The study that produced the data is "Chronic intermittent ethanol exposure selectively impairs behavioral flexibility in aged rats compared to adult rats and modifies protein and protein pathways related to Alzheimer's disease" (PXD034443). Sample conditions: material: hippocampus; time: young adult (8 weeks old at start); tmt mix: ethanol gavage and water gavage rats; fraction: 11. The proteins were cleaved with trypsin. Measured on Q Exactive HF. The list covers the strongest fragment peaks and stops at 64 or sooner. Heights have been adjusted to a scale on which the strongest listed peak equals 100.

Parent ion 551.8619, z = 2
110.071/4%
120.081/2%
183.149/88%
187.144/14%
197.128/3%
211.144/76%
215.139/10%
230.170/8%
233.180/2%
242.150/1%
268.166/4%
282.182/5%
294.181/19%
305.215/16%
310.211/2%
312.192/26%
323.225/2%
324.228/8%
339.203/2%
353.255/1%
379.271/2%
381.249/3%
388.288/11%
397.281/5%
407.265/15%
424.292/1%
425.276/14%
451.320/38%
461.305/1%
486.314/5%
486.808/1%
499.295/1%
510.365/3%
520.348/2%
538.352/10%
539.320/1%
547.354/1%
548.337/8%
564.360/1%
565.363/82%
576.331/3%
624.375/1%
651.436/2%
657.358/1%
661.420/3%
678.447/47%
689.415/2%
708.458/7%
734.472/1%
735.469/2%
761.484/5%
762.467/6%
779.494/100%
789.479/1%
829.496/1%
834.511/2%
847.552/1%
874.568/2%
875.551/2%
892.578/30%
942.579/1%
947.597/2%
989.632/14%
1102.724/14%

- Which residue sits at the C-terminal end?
  It is lysine (K).

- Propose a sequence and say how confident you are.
  LPITLNK(tmtpro) (0.95) / IPLTINK(tmtpro) (0.05)

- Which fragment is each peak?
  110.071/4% ?
120.081/2% ?
183.149/88% a2
187.144/14% IT-CO internal
197.128/3% IT-H2O internal
211.144/76% b2
215.139/10% IT internal
230.170/8% ?
233.180/2% ?
242.150/1% ?
268.166/4% ?
282.182/5% ?
294.181/19% PIT-H2O internal
305.215/16% cleaved tag
310.211/2% ?
312.192/26% PIT internal
323.225/2% ?
324.228/8% b3
339.203/2% ?
353.255/1% ?
379.271/2% ?
381.249/3% y4-H2O²⁺
388.288/11% ?
397.281/5% a4
407.265/15% b4-H2O
424.292/1% ?
425.276/14% b4
451.320/38% y1
461.305/1% ?
486.314/5% y6-H2O²⁺
486.808/1% y6-NH3²⁺
499.295/1% ?
510.365/3% ?
520.348/2% b5-H2O
538.352/10% ?
539.320/1% PITLN internal
547.354/1% y2-H2O
548.337/8% y2-NH3
564.360/1% ?
565.363/82% y2
576.331/3% ?
624.375/1% ?
651.436/2% ?
657.358/1% ?
661.420/3% y3-NH3
678.447/47% y3
689.415/2% ?
708.458/7% ?
734.472/1% ?
735.469/2% ?
761.484/5% y4-H2O
762.467/6% y4-NH3
779.494/100% y4
789.479/1% ?
829.496/1% ?
834.511/2% ?
847.552/1% ?
874.568/2% y5-H2O
875.551/2% y5-NH3
892.578/30% y5
942.579/1% ?
947.597/2% ?
989.632/14% y6
1102.724/14% ?